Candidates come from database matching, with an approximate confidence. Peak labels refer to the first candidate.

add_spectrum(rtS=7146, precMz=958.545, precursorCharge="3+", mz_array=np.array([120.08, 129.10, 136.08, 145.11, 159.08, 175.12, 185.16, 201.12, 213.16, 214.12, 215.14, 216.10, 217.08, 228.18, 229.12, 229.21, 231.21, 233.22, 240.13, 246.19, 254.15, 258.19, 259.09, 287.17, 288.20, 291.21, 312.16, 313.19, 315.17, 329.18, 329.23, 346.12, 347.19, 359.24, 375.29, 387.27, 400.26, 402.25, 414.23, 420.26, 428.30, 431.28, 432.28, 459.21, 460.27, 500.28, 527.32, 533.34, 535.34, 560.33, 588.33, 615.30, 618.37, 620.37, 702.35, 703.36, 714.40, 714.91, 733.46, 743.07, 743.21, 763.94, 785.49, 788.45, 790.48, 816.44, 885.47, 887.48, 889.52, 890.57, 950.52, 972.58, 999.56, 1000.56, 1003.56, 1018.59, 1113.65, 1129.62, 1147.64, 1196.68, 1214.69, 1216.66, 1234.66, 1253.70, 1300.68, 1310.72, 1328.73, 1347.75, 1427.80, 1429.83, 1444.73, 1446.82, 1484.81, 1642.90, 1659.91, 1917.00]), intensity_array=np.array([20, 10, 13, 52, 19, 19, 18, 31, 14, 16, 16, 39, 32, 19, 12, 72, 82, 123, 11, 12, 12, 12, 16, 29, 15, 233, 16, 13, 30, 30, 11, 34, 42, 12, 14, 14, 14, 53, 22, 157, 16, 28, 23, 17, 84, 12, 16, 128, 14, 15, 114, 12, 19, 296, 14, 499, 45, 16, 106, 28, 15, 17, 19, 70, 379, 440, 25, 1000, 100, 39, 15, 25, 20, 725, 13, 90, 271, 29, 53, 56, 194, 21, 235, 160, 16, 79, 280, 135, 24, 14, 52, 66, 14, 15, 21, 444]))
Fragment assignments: [(887.48, "b7"), (1000.56, "b8"), (703.36, "b5"), (816.44, "b6"), (790.48, "y6"), (620.37, "y4"), (1328.73, "b12"), (1113.65, "b9"), (1234.66, "y10"), (291.21, "y1"), (1214.69, "b10"), (1253.70, "b11-H2O"), (420.26, "y2"), (1347.75, "y11"), (533.34, "y3"), (588.33, "b4"), (733.46, "y5"), (1018.59, "y8"), (460.27, "b3"), (1310.72, "b12-H2O"), (788.45, "a6"), (1446.82, "y12"), (1196.68, "b10-H2O"), (1147.64, "y9"), (402.25, "y2-H2O"), (145.11, "tag ion"), (347.19, "b2"), (216.10, "internal-TGG"), (346.12, "internal-SEE"), (217.08, "internal-SE"), (201.12, "internal-IS"), (329.18, "internal-LTGG"), (315.17, "internal-TGGV"), (1129.62, "y9-H2O"), (1427.80, "b13"), (432.28, "a3"), (1216.66, "y10-H2O"), (159.08, "internal-TG"), (185.16, "internal-VI-CO"), (459.21, "internal-ISEE"), (215.14, "internal-LT"), (214.12, "internal-GGV"), (259.09, "internal-EE"), (714.91, "y12-H2O 2+"), (1642.90, "y15-NH3"), (560.33, "a4"), (213.16, "internal-VI"), (313.19, "internal-GGVV"), (229.12, "internal-DI")]
Best candidate: [iTRAQ4plex]-AMLQDIAILTGGVVISEEVGLSLEK[iTRAQ4plex] (prob. 99%)
Mods: an iTRAQ 4-plex tag on the N-terminus and an iTRAQ 4-plex tag on K25
Elemental formula: C122[13C]6H221N29[15N]2O40S
Monoisotopic mass: 2872.6075 Da
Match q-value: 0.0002
Protein's organism: Neisseria gonorrhoeae
Stretches of unproven order: A1-M2, E18-V19

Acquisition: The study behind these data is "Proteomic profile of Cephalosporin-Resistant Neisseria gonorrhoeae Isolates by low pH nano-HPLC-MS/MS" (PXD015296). Source species: Neisseria gonorrhoeae. Recorded for this sample: material: cells; medium: GC agar; time: 20 h growth; extract: whole-cell lysate, tryptic peptides; itraq channels: reference strain ATCC 49226 (114) and three cephalosporin-resistant clinical isolates (115, 116, 117). The sample was digested using trypsin. The experiment used Q Exactive as its mass spectrometer.